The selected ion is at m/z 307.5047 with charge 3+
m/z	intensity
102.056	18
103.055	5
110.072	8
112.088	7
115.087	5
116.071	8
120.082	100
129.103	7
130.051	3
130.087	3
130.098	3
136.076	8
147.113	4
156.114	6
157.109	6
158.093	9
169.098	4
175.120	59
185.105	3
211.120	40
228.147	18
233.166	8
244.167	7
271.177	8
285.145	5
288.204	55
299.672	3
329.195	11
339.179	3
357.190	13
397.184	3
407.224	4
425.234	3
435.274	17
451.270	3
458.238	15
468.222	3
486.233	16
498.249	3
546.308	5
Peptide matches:
* AREEFIR (almost certain, 99%)
Cleavages seen: 6 of 6 | Source protein: Uncharacterized protein (CAALFM_C102490CA, Q5AIB5) | Residues whose order the peaks leave open: none
Fragment assignments:
102.056	18	E immonium
103.055	5	unassigned
110.072	8	unassigned
112.088	7	R-NH3 immonium
115.087	5	unassigned
116.071	8	unassigned
120.082	100	F immonium
129.103	7	unassigned
130.051	3	unassigned
130.087	3	unassigned
130.098	3	unassigned
136.076	8	unassigned
147.113	4	unassigned
156.114	6	unassigned
157.109	6	y1-H2O
158.093	9	y1-NH3
169.098	4	unassigned
175.120	59	y1
185.105	3	unassigned
211.120	40	b2-NH3
228.147	18	b2
233.166	8	unassigned
244.167	7	unassigned
271.177	8	y2-NH3
285.145	5	unassigned
288.204	55	y2
299.672	3	unassigned
329.195	11	a3
339.179	3	b3-H2O
357.190	13	b3
397.184	3	unassigned
407.224	4	unassigned
425.234	3	y6++
435.274	17	y3
451.270	3	unassigned
458.238	15	a4
468.222	3	b4-H2O
486.233	16	b4
498.249	3	unassigned
546.308	5	y4-H2O

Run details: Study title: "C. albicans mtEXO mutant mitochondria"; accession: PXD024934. Sample from Candida albicans. Recorded for this sample: material: isolated mitochondria; extract: FASP trypsin digest. Protease used: trypsin. Measured on LTQ Orbitrap Elite (HCD).